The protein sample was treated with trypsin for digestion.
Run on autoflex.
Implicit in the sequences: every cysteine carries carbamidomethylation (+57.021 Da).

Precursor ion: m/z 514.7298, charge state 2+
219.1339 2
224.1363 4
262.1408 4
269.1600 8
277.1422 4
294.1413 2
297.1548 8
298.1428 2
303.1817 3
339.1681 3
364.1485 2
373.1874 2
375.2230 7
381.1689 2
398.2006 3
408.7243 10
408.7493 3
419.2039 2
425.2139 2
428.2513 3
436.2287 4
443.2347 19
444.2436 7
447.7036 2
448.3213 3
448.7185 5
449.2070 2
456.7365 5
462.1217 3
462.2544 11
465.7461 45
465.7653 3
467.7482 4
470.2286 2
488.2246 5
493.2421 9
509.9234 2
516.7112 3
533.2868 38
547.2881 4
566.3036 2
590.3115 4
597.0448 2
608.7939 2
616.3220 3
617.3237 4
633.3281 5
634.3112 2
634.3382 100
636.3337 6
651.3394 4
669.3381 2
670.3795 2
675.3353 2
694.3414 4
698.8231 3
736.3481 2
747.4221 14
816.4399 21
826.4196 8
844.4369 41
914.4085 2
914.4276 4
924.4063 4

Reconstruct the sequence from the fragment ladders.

With a charge of 2+, the precursor at m/z 514.7298 amounts to 1027.445 Da as a neutral molecule.

Reading the y ions from the C-terminus, with water plus a proton (19.018) as the start:
y2 262.1408: +243.1230 = tentatively D + K, or R + S, order unknown
y3 375.2230: +113.0822 = L/I
y4 462.2544: +87.0314 = S
y5 533.2868: +71.0324 = A
y6 634.3382: +101.0514 = T
y7 747.4221: +113.0839 = L/I
y8 914.4276: +167.0055 = S(+79.97)
MH+ minus the last y ion: 114.02 = N

Combined: NS(ph)LTASL<243.1230>. These steps give only the mass of each gap. Read L as L or I.

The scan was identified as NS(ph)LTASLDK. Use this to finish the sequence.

The gap of 243.1230 is DK, calculated 243.122.
Its calculated mass is 1027.459 Da, and the precursor gives 1027.445.

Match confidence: 0.99
Explained peaks:
262.1408 y2
297.1548 b3-H3PO4
375.2230 y3
398.2006 b4-H3PO4
408.7243 y8-H3PO4^2+
444.2436 y4-H2O
462.2544 y4
465.7461 precursor-H3PO4^2+
533.2868 y5
616.3220 y6-H2O
634.3382 y6
747.4221 y7
816.4399 y8-H3PO4
914.4276 y8